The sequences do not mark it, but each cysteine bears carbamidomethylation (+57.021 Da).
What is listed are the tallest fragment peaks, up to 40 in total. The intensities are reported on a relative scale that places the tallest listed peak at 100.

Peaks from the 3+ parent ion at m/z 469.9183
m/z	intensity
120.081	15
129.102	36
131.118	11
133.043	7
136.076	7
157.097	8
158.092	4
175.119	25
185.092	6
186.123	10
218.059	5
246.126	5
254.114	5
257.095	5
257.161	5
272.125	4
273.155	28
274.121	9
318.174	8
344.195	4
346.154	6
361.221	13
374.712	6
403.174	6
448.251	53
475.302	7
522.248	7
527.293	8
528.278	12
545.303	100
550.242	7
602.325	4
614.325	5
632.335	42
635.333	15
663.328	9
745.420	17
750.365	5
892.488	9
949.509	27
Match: ICGKGFLSPSSVR (prob. 99%)
Intensity explained: 82%
Backbone bonds with an ion: 9 of 12
Measured neutral mass: 1406.733 Da
Order not shown by the fragments: I1-C2, G3-K4, S11-V12
Fragment annotation:
* 120.081 = immonium F
* 133.043 = immonium C(cam)
* 157.097 = int. SP-CO
* 158.092 = y1-NH3
* 175.119 = y1
* 185.092 = int. SP
* 186.123 = int. GK
* 218.059 = int. CG
* 246.126 = a2
* 254.114 = int. SPS-H2O
* 257.161 = y2-NH3
* 272.125 = int. SPS
* 273.155 = y5++
* 274.121 = b2
* 344.195 = y3-NH3
* 346.154 = int. CGK
* 361.221 = y3
* 403.174 = int. CGKG
* 448.251 = y4
* 527.293 = y5-H2O
* 528.278 = y5-NH3
* 545.303 = y5
* 614.325 = y6-H2O
* 632.335 = y6
* 635.333 = a6
* 663.328 = b6
* 745.420 = y7
* 892.488 = y8
* 949.509 = y9

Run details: Conditions of this sample: run type: standard. These are HCD spectra. Material: synthetic peptides.